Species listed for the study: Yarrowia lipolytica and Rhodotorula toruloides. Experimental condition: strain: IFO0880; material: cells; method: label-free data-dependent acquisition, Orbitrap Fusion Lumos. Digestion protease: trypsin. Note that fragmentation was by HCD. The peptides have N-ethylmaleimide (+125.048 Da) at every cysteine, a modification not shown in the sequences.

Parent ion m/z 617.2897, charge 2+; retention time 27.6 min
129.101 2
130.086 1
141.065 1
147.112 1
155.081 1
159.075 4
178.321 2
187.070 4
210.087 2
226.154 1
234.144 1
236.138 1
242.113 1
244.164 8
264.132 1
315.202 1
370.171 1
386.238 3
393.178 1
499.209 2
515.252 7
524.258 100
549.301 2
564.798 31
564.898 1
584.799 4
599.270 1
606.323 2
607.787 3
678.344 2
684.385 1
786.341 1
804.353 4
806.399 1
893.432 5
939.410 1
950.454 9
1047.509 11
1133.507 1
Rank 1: GEPGSQESFAPK
P(correct): 99%
Modified residues: none
Calculated mass: 1232.5673 Da
Share of listed intensity explained: 72%
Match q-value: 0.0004
Order not shown by the fragments: G1-E2, S8-F9
Peak annotations:
147.112,y1
244.164,y2
315.202,y3
549.301,y5
678.344,y6
806.399,y7
893.432,y8
950.454,y9
1047.509,y10
524.258,y10^2+
187.070,b2
129.101,y1-H2O
130.086,y1-NH3
226.154,y2-H2O
515.252,y10-H2O^2+
159.075,a2
155.081,int PG
242.113,int PGS
370.171,int PGSQ
499.209,int PGSQE